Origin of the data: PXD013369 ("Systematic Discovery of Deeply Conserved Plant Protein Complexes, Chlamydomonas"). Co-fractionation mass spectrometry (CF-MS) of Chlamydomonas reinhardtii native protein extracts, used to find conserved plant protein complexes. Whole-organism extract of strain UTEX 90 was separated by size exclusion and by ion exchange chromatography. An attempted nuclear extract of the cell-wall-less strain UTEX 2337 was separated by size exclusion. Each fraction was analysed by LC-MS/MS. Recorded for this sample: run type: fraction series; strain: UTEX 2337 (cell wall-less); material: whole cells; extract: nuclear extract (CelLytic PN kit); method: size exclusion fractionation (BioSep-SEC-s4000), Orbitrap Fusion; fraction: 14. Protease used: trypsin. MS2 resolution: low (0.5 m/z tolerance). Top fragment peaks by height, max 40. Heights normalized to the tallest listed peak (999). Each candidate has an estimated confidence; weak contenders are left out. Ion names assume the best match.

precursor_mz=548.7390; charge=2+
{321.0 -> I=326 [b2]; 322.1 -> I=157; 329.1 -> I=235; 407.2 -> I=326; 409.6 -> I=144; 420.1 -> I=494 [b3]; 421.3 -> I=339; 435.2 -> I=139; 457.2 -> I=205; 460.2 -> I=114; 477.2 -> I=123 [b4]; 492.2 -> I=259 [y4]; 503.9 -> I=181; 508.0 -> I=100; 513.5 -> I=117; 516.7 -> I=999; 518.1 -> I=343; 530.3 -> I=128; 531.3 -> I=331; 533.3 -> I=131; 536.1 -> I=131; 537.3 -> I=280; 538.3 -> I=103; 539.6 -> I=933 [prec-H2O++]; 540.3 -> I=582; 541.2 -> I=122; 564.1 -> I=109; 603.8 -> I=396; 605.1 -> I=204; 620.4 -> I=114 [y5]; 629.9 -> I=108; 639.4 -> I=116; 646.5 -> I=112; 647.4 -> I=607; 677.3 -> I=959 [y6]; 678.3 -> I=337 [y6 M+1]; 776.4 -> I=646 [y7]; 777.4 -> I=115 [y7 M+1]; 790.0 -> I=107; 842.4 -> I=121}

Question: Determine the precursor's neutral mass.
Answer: The value is 1095.463 Da, the product of (m/z − 1.00728) and 2.

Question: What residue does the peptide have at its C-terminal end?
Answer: R (arginine).

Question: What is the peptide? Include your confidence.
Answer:
  C(+57.02)C(+57.02)VGQAVM(+15.99)R 99%

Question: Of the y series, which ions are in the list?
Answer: y4, y5, y6 and y7.